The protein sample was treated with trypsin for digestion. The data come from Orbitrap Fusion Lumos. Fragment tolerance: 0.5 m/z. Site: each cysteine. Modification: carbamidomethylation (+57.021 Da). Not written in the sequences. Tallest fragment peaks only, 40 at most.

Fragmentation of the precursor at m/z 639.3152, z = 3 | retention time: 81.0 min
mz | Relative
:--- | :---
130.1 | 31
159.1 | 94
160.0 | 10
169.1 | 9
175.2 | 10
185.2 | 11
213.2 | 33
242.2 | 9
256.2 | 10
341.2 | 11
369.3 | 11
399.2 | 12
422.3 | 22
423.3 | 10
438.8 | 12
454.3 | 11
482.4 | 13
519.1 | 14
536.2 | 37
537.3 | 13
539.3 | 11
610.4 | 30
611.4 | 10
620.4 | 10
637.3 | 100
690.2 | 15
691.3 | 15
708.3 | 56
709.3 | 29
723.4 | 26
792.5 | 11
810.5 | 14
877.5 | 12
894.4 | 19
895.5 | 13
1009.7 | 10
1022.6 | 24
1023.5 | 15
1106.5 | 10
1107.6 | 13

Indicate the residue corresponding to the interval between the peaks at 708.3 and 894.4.
The spacing of 186.1 matches tryptophan (W), whose residue mass is 186.1.

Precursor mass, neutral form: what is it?
First m/z − 1.00728, then × 3: 1914.924 Da.

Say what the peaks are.
159.1 W immonium
169.1 b2
175.2 y1
185.2 b4(2+)
256.2 b3
369.3 b4
422.3 y3
454.3 b9(2+) or a5
482.4 b5
536.2 y4
537.3 y4 iso1
610.4 b6
611.4 b6 iso1
620.4 y5-NH3
637.3 y5
708.3 y6
709.3 y6 iso1
723.4 b7
792.5 b8-H2O
810.5 b8
877.5 y7-NH3
894.4 y7
895.5 y7 iso1
1022.6 b10
1023.5 b10 iso1
1106.5 y9

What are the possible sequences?
APSLLQLSPDWATNSCR
Confidence: 0.99
Alternatives: n/a

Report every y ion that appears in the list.
y1, y3, y4, y5, y6, y7 and y9.

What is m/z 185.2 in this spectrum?
The peak at m/z 185.2 comes from b4(2+), that is, the first 4 residues (APSL), charge 2+.